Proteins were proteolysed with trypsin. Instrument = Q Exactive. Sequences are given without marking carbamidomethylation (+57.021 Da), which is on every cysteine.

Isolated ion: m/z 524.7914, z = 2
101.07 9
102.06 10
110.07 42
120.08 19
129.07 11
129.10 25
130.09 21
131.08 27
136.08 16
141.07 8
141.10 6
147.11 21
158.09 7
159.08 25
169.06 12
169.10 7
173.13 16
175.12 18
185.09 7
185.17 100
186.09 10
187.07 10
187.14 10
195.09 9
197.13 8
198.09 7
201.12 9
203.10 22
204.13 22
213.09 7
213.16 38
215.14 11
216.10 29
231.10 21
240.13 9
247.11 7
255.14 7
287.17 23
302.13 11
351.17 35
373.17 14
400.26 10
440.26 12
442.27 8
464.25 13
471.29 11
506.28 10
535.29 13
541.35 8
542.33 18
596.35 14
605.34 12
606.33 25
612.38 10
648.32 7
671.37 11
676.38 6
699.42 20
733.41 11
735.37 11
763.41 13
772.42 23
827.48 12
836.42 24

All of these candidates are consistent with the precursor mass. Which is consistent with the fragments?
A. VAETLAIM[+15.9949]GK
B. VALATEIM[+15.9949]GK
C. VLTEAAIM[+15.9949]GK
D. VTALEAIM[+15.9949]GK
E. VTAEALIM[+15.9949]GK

Answer: C

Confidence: near certain, 99%
Matched peaks: a(2) = 185.17 | b(2) = 213.16 | y(3) = 351.17 | y(6) = 606.33 | y(1)-H2O = 129.10 | y(8) = 836.42 | y(8)-CH4SO = 772.42 | y(3)-CH4SO = 287.17 | y(2) = 204.13 | y(1) = 147.11 | y(1)-NH3 = 130.09 | y(6)-CH4SO = 542.33 | internal-TEAA = 373.17 | y(5) = 535.29 | y(4) = 464.25 | y(7)-CH4SO = 671.37 | y(5)-CH4SO = 471.29 | y(7) = 735.37 | internal-TEA = 302.13 | immonium E = 102.06 | y(4)-CH4SO = 400.26